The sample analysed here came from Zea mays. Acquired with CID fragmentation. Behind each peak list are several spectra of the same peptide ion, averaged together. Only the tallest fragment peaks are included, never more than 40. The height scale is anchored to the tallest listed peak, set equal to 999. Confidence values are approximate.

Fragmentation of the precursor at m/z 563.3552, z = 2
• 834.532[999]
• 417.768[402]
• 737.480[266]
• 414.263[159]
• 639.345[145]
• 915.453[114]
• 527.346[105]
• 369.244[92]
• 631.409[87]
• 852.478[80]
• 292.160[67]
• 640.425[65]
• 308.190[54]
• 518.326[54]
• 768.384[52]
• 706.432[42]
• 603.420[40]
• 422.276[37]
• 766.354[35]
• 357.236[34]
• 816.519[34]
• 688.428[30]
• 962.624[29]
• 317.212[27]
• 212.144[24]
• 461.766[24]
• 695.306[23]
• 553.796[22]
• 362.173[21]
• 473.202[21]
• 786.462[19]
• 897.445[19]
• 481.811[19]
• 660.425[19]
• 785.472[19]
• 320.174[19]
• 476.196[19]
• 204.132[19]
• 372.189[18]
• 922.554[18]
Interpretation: YKPPILPIGK
Assignment confidence: 99%
Next best: none found
Chemical formula: C56H92N12O12
Bond coverage: 8 of 9
Ion assignments: 204.13 -> y2; 317.21 -> y3; 414.26 -> y4; 527.35 -> y5; 640.43 -> y6; 737.48 -> y7; 369.24 -> y7^2; 834.53 -> y8; 417.77 -> y8^2; 962.62 -> y9; 481.81 -> y9^2; 292.16 -> b2; 922.55 -> b8; 372.19 -> b3-NH3; 308.19 -> PPI internal; 518.33 -> PPILP internal; 631.41 -> PPILPI internal